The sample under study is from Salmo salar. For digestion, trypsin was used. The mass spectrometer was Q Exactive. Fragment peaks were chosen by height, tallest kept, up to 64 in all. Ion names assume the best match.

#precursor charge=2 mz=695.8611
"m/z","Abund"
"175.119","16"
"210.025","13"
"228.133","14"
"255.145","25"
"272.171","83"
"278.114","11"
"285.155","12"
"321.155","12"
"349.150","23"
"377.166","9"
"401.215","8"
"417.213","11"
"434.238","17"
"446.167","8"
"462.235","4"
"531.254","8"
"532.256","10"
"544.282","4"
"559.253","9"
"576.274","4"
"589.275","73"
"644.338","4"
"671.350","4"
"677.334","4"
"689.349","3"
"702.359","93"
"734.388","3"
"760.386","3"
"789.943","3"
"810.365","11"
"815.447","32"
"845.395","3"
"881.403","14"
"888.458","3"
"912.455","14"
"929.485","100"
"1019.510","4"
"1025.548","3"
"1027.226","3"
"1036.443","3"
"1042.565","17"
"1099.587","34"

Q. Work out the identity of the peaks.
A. 175.119 [y1]; 272.171 [y2]; 401.215 [y3]; 532.256 [y4]; 589.275 [y5]; 702.359 [y6]; 815.447 [y7]; 929.485 [y8]; 1042.565 [y9]; 1099.587 [y10]; 349.150 [b4]; 462.235 [b5]; 576.274 [b6]; 689.349 [b7]; 255.145 [y2-NH3]; 912.455 [y8-NH3]; 1025.548 [y9-NH3]; 559.253 [b6-NH3]; 671.350 [b7-H2O]; 321.155 [a4]; 434.238 [a5]; 228.133 [int(IN)]; 278.114 [int(GYG)]; 285.155 [int(GIN)]

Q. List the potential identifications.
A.
* AGYGINILGMEPR (confidence 99%)

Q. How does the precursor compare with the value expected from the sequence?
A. The m/z calculates to 695.8610, so the error is +0.1 ppm.

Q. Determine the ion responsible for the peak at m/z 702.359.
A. The signal at m/z 702.359 corresponds to y6, namely the last 6 residues (LGMEPR), charge 1+.

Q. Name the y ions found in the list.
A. y1, y2, y3, y4, y5, y6, y7, y8, y9 and y10.

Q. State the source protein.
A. Complement component C9 (c9, A0A1S3LT49), residues 161 to 173.